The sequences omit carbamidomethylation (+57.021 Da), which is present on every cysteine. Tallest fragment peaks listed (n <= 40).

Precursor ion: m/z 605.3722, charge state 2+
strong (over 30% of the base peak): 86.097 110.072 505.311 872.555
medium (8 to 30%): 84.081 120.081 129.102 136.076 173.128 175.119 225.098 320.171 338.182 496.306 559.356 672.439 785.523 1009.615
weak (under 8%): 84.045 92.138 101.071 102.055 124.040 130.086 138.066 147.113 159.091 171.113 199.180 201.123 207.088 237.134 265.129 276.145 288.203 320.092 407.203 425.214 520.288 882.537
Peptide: TVHSLISALIR, probability 99%
Error: +4.7 ppm
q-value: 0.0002
Source protein: Aspartate carbamoyltransferase (pyrB, A0AAQ2UB41)
Organism: Roseburia intestinalis
Observed mass: 1208.730 Da
Fragment matches: 86.10 [imm L/I] | 110.07 [imm H] | 173.13 [a2+] | 175.12 [y1+] | 201.12 [b2+] | 207.09 [internal HS-H2O] | 225.10 [internal HS] | 237.13 [internal VH] | 288.20 [y2+] | 320.17 [b3-H2O+] | 338.18 [b3+] | 407.20 [b4-H2O+] | 425.21 [b4+] | 496.31 [y9-H2O++] | 505.31 [y9++] | 520.29 [b5-H2O+] | 559.36 [y5+] | 672.44 [y6+] | 785.52 [y7+] | 872.56 [y8+] | 1009.62 [y9+]

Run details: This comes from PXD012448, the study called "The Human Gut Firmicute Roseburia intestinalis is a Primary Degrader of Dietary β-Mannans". The origin of the sample is Roseburia intestinalis L1-82. Recorded for this sample: strain: L1-82; genome: PRJNA30005; medium: YCFA with 0.5% acetylated galactoglucomannan; time: mid-exponential phase. Enzyme: trypsin. Which instrument and fragmentation? Q Exactive and HCD.